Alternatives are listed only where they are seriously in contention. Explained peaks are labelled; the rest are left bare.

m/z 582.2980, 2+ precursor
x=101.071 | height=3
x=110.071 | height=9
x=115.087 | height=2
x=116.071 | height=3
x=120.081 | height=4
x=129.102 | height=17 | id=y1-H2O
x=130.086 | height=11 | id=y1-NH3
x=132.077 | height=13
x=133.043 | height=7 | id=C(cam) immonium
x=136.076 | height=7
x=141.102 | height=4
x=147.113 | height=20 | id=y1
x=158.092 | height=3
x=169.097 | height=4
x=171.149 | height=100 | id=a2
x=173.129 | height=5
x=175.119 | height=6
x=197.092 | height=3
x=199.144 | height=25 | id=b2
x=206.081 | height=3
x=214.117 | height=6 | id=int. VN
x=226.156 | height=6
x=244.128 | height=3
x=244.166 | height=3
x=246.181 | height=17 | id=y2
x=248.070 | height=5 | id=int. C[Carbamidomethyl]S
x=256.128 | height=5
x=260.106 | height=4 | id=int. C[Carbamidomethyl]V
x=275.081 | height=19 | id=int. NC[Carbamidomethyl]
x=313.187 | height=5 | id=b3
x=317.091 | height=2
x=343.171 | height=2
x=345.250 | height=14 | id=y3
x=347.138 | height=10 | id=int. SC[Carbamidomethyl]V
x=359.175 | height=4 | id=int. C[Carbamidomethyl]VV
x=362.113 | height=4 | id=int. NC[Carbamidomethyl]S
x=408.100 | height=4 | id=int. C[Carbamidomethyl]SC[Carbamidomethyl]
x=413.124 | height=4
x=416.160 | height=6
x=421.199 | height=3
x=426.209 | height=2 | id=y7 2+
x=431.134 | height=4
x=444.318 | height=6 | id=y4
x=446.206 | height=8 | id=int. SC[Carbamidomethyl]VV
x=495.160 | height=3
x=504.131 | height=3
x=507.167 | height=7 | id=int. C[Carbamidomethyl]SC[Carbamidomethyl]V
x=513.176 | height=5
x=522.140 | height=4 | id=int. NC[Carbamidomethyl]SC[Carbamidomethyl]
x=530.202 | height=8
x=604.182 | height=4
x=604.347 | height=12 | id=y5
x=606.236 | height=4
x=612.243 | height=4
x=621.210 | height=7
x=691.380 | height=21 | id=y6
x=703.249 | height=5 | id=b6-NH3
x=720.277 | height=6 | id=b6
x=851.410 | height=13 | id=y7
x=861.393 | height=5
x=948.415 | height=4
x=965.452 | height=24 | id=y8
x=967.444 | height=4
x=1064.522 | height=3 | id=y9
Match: VVNC[Carbamidomethyl]SC[Carbamidomethyl]VVVK, 99%
Theoretical neutral mass: 1162.5839 Da
Error: -2.1 ppm
Bonds covered: 9 of 9
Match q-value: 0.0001
Protein's organism: Neurospora crassa
Precursor neutral mass: 1162.581 Da

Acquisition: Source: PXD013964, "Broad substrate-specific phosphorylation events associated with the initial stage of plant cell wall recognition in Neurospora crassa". The sample material stems from Neurospora crassa. Experimental condition: strain: FGSC 2489; genotype: wild type; medium: Vogel's salts, pre-grown on 2% sucrose; treatment: glucomannodextrins; dose: 2 mM; time: 2 minute. Digest: trypsin. Acquisition instrument: Q Exactive.